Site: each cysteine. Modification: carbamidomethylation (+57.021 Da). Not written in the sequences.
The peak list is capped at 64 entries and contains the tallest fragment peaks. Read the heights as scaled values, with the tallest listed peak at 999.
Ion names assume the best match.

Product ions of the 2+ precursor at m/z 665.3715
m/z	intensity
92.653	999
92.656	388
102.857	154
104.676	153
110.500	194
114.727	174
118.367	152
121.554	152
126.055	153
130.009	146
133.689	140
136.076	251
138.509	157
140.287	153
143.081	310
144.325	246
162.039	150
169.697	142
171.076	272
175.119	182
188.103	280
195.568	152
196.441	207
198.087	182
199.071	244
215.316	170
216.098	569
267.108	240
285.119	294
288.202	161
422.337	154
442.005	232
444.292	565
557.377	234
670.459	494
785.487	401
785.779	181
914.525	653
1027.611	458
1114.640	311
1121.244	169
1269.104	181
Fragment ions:
175.119 → y(1)
188.103 → a(2)
198.087 → b(2)-H2O
199.071 → b(2)-NH3
216.098 → b(2)
285.119 → b(3)-H2O
288.202 → y(2)
444.292 → y(4)
557.377 → y(5)
670.459 → y(6)
785.487 → y(7)
914.525 → y(8)
1027.611 → y(9)
1114.640 → y(10)
Hits:
1) NTSLEDLLGVLR, 99%
Modifications: none
Chemical formula: C57H100N16O20
Theoretical neutral mass: 1328.7300 Da
Organism: Sparus aurata
Measured neutral mass: 1328.728 Da
Residues the ladder does not order: N1-T2, G9-V10

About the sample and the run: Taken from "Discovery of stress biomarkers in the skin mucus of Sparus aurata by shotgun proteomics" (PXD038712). The origin of the sample is Sparus aurata. Sample details: material: skin mucus; treatment: hypoxia. Proteins were cut into peptides with trypsin. Spectra were acquired on Q Exactive.